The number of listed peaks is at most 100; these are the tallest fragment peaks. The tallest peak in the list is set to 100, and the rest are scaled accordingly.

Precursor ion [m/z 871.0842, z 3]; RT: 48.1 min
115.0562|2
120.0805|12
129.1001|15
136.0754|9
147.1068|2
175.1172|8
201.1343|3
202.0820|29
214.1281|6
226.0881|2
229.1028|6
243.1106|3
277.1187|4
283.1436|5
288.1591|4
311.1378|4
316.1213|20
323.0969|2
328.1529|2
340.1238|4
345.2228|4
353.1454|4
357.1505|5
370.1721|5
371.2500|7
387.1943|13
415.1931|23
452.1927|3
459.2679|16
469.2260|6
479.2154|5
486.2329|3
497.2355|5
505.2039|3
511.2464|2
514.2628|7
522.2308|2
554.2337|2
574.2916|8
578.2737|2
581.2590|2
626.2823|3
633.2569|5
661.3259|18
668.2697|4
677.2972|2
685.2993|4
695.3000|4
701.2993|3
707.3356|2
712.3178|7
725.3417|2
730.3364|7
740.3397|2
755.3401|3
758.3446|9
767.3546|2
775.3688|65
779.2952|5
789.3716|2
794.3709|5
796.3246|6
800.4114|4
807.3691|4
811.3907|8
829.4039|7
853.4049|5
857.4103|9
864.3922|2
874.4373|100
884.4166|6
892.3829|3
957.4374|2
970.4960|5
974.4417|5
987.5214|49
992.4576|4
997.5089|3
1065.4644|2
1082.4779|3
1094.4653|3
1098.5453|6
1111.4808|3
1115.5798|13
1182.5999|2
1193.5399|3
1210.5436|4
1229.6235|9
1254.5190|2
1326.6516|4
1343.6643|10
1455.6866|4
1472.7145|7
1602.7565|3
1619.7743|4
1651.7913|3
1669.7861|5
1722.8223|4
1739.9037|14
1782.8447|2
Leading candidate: SNNVVDTVYFENNQIVNSDNGLR (0.99)
Modified residues: none | Matched intensity: 67% | Backbone bonds with an ion: 19 of 22 | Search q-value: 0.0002
Fragment matches: 175.1172 [y1+ +R] | 345.2228 [y3+ +GL] | 459.2679 [y4+ +N] | 574.2916 [y5+ +D] | 661.3259 [y6+ +S] | 775.3688 [y7+ +N] | 874.4373 [y8+ +V] | 987.5214 [y9+ +I] | 1115.5798 [y10+ +Q] | 1229.6235 [y11+ +N] | 1343.6643 [y12+ +N] | 1472.7145 [y13+ +E] | 1619.7743 [y14+ +F] | 1782.8447 [y15+ +Y] | 202.0820 [b2+ +SN] | 316.1213 [b3+ +N] | 415.1931 [b4+ +V] | 514.2628 [b5+ +V] | 730.3364 [b7+ +DT] | 829.4039 [b8+ +V] | 758.3446 [y7-NH3+] | 857.4103 [y8-NH3+] | 970.4960 [y9-NH3+] | 1098.5453 [y10-NH3+] | 1455.6866 [y13-NH3+] | 1602.7565 [y14-NH3+] | 497.2355 [b5-NH3+] | 811.3907 [b8-H2O+] | 243.1106 [int(NQ)] | 277.1187 [int(FE)] | 283.1436 [int(YF-CO)] | 311.1378 [int(YF)] | 357.1505 [int(NNQ)] | 479.2154 [int(DTVY)] | 505.2039 [int(FENN)] | 120.0805 [imm(F)] | 136.0754 [imm(Y)]

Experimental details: Digestion protease: trypsin.